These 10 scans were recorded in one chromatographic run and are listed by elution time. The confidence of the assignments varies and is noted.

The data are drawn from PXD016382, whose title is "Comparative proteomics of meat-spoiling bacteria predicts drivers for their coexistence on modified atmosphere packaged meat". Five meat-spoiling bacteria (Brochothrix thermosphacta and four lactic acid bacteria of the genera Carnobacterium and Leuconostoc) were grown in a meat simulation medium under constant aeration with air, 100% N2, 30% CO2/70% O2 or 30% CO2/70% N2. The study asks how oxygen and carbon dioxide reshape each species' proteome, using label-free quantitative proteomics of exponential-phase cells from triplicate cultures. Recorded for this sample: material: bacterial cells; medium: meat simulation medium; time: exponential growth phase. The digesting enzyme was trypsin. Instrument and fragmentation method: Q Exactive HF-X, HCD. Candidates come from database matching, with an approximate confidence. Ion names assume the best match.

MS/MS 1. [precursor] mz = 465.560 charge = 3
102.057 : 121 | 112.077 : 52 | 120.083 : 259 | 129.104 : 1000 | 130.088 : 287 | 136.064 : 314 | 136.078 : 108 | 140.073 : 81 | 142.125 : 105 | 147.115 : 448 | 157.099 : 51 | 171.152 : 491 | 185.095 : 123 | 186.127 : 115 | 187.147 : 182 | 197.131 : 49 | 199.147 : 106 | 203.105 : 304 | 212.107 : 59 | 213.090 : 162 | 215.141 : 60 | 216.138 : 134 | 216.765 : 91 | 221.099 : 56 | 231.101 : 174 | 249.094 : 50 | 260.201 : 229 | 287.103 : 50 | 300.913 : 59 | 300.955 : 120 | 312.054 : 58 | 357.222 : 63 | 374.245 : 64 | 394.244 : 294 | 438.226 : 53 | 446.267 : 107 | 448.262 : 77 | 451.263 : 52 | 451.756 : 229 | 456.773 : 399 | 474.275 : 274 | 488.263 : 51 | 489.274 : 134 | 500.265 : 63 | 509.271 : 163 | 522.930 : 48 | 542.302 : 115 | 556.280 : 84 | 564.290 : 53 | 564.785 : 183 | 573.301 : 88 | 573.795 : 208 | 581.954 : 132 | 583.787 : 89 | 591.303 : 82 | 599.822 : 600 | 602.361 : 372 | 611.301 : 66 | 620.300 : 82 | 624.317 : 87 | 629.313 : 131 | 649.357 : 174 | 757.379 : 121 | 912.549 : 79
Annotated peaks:
m/z 147.115: y1 +K
m/z 374.245: y3 +QV
m/z 489.274: y4 +D
m/z 602.361: y5 +L
m/z 394.244: y7^2+ +GK
m/z 451.756: y8^2+ +N[Deamidated]
m/z 509.271: y9^2+ +D
m/z 573.795: y10^2+ +E
m/z 624.317: y11^2+ +T
m/z 249.094: b2 +M[Oxidation]T
m/z 129.104: y1-18
m/z 130.088: y1-17
m/z 357.222: y3-17
m/z 500.265: y9-18^2+
m/z 564.785: y10-18^2+
m/z 185.095: b2-64
m/z 221.099: a2
m/z 102.057: immonium E
Match: M[Oxidation]TEDN[Deamidated]GKLDQVK [0.98]
Modifications: oxidation on M1 and deamidation on N5; Protein: CsbD family protein (CKN69_06385, A0A2R8A3H7)

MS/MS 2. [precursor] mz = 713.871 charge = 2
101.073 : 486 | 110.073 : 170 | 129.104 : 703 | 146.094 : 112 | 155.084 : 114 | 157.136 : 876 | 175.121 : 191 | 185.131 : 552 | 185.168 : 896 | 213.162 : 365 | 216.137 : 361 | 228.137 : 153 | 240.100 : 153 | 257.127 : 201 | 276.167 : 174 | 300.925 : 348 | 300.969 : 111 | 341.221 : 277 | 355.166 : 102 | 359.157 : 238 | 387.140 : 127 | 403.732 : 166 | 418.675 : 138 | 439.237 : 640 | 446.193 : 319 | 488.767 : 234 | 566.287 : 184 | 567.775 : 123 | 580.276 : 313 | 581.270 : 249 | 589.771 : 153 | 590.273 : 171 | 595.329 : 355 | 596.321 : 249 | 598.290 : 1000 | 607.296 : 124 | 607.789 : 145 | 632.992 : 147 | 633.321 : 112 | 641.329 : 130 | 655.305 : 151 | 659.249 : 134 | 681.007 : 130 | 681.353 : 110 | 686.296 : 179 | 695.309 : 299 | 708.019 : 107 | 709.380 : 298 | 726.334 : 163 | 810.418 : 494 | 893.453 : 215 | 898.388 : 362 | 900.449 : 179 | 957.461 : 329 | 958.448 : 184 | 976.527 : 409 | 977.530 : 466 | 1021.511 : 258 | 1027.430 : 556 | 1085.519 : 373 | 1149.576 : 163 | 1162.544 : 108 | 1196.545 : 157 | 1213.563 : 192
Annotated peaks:
m/z 175.121: y1 +R
m/z 276.167: y2 +T
m/z 439.237: y3 +Y
m/z 595.329: y5 +GV
m/z 709.380: y6 +N
m/z 810.418: y7 +T
m/z 957.461: y8 +M[Oxidation]
m/z 1085.519: y9 +Q
m/z 1213.563: y10 +Q
m/z 607.296: y10^2+
m/z 213.162: b2 +IV
m/z 341.221: b3 +Q
m/z 893.453: y8-64
m/z 1149.576: y10-64
m/z 1196.545: y10-17
m/z 598.290: y10-18^2+
m/z 185.168: a2
m/z 101.073: immonium Q
Match: IVQQM[Oxidation]TNGVYTR as its M+1 isotope [0.99]
Modifications: oxidation on M5; Protein: Aspartate carbamoyltransferase (pyrB, A0A2R8A043)

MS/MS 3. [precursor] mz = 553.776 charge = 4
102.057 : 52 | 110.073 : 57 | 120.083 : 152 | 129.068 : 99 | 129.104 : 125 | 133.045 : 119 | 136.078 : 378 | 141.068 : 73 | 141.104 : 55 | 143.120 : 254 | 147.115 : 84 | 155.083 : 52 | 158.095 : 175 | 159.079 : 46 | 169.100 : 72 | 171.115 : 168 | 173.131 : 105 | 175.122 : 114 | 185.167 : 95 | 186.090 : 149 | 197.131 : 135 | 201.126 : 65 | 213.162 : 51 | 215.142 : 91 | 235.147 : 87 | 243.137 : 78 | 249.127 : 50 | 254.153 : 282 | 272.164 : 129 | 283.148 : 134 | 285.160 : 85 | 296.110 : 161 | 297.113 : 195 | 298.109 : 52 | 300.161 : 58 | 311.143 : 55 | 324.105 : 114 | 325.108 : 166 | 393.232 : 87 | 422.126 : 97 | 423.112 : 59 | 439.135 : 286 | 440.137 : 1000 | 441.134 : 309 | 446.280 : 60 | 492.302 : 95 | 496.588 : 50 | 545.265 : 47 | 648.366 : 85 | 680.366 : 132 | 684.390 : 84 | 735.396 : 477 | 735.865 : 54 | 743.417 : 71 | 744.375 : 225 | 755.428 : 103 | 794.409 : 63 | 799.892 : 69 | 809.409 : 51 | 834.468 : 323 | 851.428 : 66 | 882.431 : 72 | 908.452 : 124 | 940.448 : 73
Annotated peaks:
m/z 175.122: y1 +R
m/z 446.280: y4 +SLA
m/z 744.375: y13^2+
m/z 496.588: y13^3+
m/z 882.431: y15^2+ +FE
m/z 186.090: b2 +NA
m/z 285.160: b3 +V
m/z 735.865: y13-17^2+
m/z 799.892: y14-18^2+
m/z 158.095: a2
m/z 102.057: immonium E
m/z 110.073: immonium H
m/z 120.083: immonium F
m/z 136.078: immonium Y
Match: NAVYFEPNHTGKYEDSLAR as its M+1 isotope [0.70] or none of these [0.30]

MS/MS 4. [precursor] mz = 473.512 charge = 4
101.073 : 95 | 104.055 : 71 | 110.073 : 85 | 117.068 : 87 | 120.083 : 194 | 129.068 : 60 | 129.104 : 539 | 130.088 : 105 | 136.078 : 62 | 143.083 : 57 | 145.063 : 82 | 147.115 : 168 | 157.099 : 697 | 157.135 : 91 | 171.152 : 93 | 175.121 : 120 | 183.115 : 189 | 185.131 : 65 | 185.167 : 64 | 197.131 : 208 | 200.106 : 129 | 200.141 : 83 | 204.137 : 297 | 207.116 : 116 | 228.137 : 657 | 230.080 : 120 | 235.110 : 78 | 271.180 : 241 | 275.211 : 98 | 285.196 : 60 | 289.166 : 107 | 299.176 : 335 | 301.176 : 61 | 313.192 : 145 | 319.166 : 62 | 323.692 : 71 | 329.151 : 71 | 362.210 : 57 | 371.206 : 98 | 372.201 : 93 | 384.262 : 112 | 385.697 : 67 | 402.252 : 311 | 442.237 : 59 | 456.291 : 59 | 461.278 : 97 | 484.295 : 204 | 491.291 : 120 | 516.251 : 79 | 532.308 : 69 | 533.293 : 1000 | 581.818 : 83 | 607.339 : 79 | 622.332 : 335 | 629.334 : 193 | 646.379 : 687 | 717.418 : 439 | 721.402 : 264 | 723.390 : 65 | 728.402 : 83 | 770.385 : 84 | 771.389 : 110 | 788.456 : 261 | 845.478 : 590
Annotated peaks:
m/z 147.115: y1 +K
m/z 275.211: y2 +K
m/z 491.291: y4 +SE
m/z 622.332: y5 +M
m/z 721.402: y6 +V
m/z 581.818: y10^2+
m/z 145.063: b2 +GS
m/z 516.251: b5 +QDK
m/z 629.334: b6 +I
m/z 728.402: b7 +V
m/z 129.104: y1-18
m/z 130.088: y1-17
m/z 117.068: a2
m/z 101.073: immonium Q
m/z 104.055: immonium M
Match: GSQDKIVVDNIVMSEKK as its M+1 isotope [0.99]
Modifications: none; Protein: FMN-binding protein (MX635_08755, A0AAW8RBX1)

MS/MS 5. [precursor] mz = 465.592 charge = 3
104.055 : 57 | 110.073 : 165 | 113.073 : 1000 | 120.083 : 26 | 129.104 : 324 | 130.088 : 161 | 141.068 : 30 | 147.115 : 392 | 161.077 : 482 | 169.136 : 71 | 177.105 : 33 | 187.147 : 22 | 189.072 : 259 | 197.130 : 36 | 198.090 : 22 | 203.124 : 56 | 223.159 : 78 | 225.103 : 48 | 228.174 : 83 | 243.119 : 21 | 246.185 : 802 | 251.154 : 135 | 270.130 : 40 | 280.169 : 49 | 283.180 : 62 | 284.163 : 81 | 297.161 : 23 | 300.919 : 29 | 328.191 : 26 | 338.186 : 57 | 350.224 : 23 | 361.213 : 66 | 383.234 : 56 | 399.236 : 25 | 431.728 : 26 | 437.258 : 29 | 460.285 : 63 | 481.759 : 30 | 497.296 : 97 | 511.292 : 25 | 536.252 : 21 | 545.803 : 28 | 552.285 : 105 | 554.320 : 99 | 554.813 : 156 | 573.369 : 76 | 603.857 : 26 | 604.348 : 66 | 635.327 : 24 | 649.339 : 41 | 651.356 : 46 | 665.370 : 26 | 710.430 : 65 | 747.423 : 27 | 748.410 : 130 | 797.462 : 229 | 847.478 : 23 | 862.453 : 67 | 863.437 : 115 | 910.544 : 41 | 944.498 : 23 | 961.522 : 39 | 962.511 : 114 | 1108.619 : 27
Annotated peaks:
m/z 147.115: y1 +K
m/z 246.185: y2 +V
m/z 361.213: y3 +D
m/z 460.285: y4 +V
m/z 573.369: y5 +L
m/z 710.430: y6 +H
m/z 797.462: y7 +S
m/z 399.236: y7^2+
m/z 910.544: y8 +I
m/z 497.296: y9^2+ +T[Dehydrated]
m/z 554.320: y10^2+ +N
m/z 603.857: y11^2+ +V
m/z 189.072: b2 +GM
m/z 129.104: y1-18
m/z 130.088: y1-17
m/z 228.174: y2-18
m/z 545.803: y10-17^2+
m/z 270.130: b3-18
m/z 161.077: a2
m/z 169.136: int(T[Dehydrated]I-28)
m/z 197.130: int(T[Dehydrated]I)
m/z 198.090: int(NT[Dehydrated])
m/z 223.159: int(HL-28)
m/z 225.103: int(SH)
m/z 251.154: int(HL)
m/z 284.163: int(T[Dehydrated]IS)
m/z 297.161: int(VNT[Dehydrated])
m/z 328.191: int(LVD)
m/z 338.186: int(ISH)
m/z 350.224: int(HLV)
m/z 437.258: int(SHLV)
m/z 104.055: immonium M
m/z 110.073: immonium H
Match: GMVNT[Dehydrated]ISHLVDVK [0.90]
Modifications: dehydration on T5; Protein: Large ribosomal subunit protein uL30 (rpmD, A0A2R7ZU34)

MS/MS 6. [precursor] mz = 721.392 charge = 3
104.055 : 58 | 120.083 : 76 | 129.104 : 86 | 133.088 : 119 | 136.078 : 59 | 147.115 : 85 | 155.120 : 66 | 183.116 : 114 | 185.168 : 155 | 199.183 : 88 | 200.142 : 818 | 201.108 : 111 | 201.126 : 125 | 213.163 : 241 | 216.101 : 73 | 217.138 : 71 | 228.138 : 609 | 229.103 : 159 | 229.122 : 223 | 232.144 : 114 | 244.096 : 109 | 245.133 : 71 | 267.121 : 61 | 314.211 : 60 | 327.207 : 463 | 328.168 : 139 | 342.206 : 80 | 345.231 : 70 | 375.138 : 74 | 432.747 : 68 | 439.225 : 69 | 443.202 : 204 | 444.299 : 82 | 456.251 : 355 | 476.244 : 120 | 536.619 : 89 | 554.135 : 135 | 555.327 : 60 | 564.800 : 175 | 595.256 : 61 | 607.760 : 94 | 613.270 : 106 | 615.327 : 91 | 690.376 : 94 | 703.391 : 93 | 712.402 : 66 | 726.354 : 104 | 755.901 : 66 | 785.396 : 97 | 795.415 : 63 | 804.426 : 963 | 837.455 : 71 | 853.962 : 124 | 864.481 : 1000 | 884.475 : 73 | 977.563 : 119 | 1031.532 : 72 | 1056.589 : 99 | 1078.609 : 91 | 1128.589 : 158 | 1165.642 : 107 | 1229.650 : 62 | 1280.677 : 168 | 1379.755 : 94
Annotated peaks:
m/z 232.144: y2 +GR
m/z 345.231: y3 +I
m/z 444.299: y4 +V
m/z 864.481: y7 +PH[Carbamidomethyl]E
m/z 432.747: y7^2+
m/z 977.563: y8 +I
m/z 1078.609: y9 +T
m/z 1165.642: y10 +S
m/z 1280.677: y11 +D
m/z 1379.755: y12 +V
m/z 690.376: y12^2+
m/z 755.901: y13^2+ +M
m/z 804.426: y14^2+ +P
m/z 853.962: y15^2+ +V
m/z 228.138: b2 +NL
m/z 327.207: b3 +V
m/z 456.251: b4 +E
m/z 795.415: b14^2+
m/z 555.327: y5-18
m/z 439.225: b4-17
m/z 200.142: a2
m/z 185.168: int(LV-28)
m/z 201.108: int(PM-28)
m/z 201.126: int(VE-28)
m/z 213.163: int(LV)
m/z 229.103: int(PM)
m/z 229.122: int(VE)
m/z 342.206: int(LVE)
m/z 443.202: int(PMVD)
m/z 104.055: immonium M
Match: NLVEVPMVDSTIPH[Carbamidomethyl]EVIGR [0.70] or none of these [0.30]

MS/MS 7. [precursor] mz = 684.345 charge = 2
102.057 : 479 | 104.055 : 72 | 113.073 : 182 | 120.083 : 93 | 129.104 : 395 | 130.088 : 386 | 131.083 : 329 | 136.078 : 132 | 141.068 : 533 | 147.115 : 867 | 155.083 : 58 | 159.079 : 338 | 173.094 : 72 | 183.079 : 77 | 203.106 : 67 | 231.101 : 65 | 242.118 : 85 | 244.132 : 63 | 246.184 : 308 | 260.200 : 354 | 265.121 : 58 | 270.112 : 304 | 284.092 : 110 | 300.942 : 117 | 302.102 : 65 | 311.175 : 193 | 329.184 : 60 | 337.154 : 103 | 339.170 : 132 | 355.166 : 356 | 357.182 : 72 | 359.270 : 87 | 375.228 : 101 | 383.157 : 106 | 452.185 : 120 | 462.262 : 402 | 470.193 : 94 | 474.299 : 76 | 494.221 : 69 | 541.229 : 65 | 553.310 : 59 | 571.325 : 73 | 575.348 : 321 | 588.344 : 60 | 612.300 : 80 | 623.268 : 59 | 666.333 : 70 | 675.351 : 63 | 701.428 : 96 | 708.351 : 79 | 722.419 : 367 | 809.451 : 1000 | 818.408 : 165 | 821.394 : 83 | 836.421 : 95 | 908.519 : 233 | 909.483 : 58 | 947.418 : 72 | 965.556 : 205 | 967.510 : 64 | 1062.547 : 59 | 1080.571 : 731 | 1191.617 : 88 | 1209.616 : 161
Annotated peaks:
m/z 147.115: y1 +K
m/z 260.200: y2 +L
m/z 375.228: y3 +D
m/z 462.262: y4 +S
m/z 575.348: y5 +L
m/z 722.419: y6 +F
m/z 809.451: y7 +S
m/z 908.519: y8 +V
m/z 1080.571: y10 +N[Deamidated]G
m/z 1209.616: y11 +E
m/z 159.079: b2 +GT
m/z 129.104: y1-18
m/z 130.088: y1-17
m/z 141.068: b2-18
m/z 270.112: b3-18
m/z 541.229: b6-18
m/z 131.083: a2
m/z 203.106: int(TE-28)
m/z 231.101: int(TE)
m/z 244.132: int(GVS)
m/z 284.092: int(EN[Deamidated]G-18)
m/z 302.102: int(EN[Deamidated]G)
m/z 102.057: immonium E
m/z 120.083: immonium F
Match: GTEN[Deamidated]GVSFLSDLK [0.99]
Modifications: deamidation on N4; Protein: Phosphopentomutase (deoB, A0A4R9CID2)

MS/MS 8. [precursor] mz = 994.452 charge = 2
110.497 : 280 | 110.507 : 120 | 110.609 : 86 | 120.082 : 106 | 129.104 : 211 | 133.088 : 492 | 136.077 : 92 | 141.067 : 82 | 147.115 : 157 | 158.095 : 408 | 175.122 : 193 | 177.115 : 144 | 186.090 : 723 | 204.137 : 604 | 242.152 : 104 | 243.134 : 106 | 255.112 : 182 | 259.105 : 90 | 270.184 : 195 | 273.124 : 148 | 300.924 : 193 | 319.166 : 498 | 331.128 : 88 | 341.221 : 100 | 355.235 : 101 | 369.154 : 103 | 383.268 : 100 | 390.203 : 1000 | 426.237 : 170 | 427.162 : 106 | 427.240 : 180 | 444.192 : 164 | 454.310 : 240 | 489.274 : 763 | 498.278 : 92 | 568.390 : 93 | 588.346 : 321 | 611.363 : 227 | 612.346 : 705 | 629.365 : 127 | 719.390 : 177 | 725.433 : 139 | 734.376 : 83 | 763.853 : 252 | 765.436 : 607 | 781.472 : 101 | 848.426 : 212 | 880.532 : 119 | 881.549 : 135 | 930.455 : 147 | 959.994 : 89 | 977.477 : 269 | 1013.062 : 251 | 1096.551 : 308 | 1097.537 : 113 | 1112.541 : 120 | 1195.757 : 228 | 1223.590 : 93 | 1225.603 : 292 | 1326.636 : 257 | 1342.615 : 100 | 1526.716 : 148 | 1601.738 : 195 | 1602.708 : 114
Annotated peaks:
m/z 147.115: y1 +K
m/z 204.137: y2 +G
m/z 319.166: y3 +D
m/z 390.203: y4 +A
m/z 489.274: y5 +V
m/z 588.346: y6 +V
m/z 1112.541: y10
m/z 1601.738: y14
m/z 186.090: b2 +NA
m/z 273.124: b3 +S
m/z 444.192: b5 +NG
m/z 129.104: y1-18
m/z 1223.590: y11-18
m/z 1526.716: y13-18
m/z 763.853: y13-18^2+
m/z 255.112: b3-18
m/z 369.154: b4-18
m/z 427.162: b5-17
m/z 158.095: a2
m/z 259.105: int(SNG)
m/z 270.184: int(VVA)
m/z 120.082: immonium F
Match: NASNGW[Oxidation]TETFEM[Oxidation]VVADGK [0.75] or none of these [0.25]

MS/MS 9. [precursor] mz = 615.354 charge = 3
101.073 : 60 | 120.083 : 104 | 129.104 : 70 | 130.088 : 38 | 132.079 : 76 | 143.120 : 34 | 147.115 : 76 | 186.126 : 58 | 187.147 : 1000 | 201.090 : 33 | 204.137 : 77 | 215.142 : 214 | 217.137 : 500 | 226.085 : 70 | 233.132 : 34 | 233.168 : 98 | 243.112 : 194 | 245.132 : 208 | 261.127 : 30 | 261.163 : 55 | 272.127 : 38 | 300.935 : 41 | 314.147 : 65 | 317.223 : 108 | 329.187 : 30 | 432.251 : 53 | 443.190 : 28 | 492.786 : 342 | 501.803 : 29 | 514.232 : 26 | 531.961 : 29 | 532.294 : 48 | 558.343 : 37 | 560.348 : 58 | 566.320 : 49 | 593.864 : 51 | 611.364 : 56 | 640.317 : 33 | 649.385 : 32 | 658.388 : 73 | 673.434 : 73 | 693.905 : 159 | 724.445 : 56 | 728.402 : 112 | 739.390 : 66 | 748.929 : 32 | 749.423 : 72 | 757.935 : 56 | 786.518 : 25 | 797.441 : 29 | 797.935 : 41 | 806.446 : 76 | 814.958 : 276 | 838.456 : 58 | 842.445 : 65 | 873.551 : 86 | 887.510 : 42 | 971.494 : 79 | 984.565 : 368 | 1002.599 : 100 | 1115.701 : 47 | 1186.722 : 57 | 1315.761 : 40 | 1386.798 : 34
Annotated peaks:
m/z 147.115: y1 +K
m/z 204.137: y2 +G
m/z 317.223: y3 +L
m/z 432.251: y4 +D
m/z 560.348: y5 +K
m/z 673.434: y6 +L
m/z 786.518: y7 +I
m/z 873.551: y8 +S
m/z 1002.599: y9 +E
m/z 501.803: y9^2+
m/z 558.343: y10^2+ +L
m/z 1186.722: y11 +A
m/z 593.864: y11^2+
m/z 1315.761: y12 +E
m/z 658.388: y12^2+
m/z 1386.798: y13 +A
m/z 693.905: y13^2+
m/z 757.935: y14^2+ +Q
m/z 814.958: y15^2+ +N
m/z 215.142: b2 +TL
m/z 329.187: b3 +N
m/z 129.104: y1-18
m/z 130.088: y1-17
m/z 186.126: y2-18
m/z 649.385: y12-18^2+
m/z 748.929: y14-18^2+
m/z 749.423: y14-17^2+
m/z 806.446: y15-17^2+
m/z 187.147: a2
m/z 201.090: int(AE)
m/z 243.112: int(NQ)
m/z 272.127: int(AEA)
m/z 101.073: immonium Q
Match: TLNQAEALESILKDLGK as its M+1 isotope [0.99]
Modifications: none; Protein: Adenylate kinase (adk, A0A2R7ZTX9)

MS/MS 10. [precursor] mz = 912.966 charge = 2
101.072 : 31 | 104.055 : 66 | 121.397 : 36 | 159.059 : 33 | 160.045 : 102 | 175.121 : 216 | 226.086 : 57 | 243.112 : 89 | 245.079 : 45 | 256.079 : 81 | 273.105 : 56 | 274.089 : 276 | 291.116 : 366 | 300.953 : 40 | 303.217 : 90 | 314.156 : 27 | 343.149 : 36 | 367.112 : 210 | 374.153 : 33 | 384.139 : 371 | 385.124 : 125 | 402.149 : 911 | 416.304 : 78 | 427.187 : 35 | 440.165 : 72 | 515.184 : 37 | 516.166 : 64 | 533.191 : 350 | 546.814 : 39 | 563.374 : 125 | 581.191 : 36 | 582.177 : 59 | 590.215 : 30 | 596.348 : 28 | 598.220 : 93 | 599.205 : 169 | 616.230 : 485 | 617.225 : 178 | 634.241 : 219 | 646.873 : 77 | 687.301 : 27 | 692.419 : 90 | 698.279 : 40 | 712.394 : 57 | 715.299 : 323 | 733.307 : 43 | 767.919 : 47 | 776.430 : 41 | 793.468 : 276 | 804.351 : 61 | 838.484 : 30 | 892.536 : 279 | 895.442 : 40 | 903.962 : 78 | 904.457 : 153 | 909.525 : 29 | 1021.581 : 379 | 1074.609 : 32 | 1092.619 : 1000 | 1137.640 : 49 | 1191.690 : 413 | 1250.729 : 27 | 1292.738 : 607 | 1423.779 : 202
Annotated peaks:
m/z 175.121: y1 +R
m/z 303.217: y2 +K
m/z 416.304: y3 +L
m/z 563.374: y4 +F
m/z 692.419: y5 +E
m/z 793.468: y6 +T
m/z 892.536: y7 +V
m/z 1021.581: y8 +E
m/z 1092.619: y9 +A
m/z 546.814: y9^2+
m/z 1191.690: y10 +V
m/z 596.348: y10^2+
m/z 1292.738: y11 +T
m/z 646.873: y11^2+
m/z 1423.779: y12 +M
m/z 712.394: y12^2+
m/z 776.430: y13^2+ +Q
m/z 160.045: b1 +[Formyl]-M
m/z 274.089: b2 +N
m/z 402.149: b3 +Q
m/z 533.191: b4 +M
m/z 634.241: b5 +T
m/z 733.307: b6 +V
m/z 804.351: b7 +A
m/z 1074.609: y9-18
m/z 256.079: b2-18
m/z 384.139: b3-18
m/z 385.124: b3-17
m/z 515.184: b4-18
m/z 516.166: b4-17
m/z 616.230: b5-18
m/z 715.299: b6-18
m/z 374.153: a3
m/z 903.962: prec-18^2+
m/z 904.457: prec-17^2+
m/z 243.112: int(NQ)
m/z 101.072: immonium Q
m/z 104.055: immonium M
Match: [Formyl]-MNQMTVAEVTEFLKR [0.75] or none of these [0.25]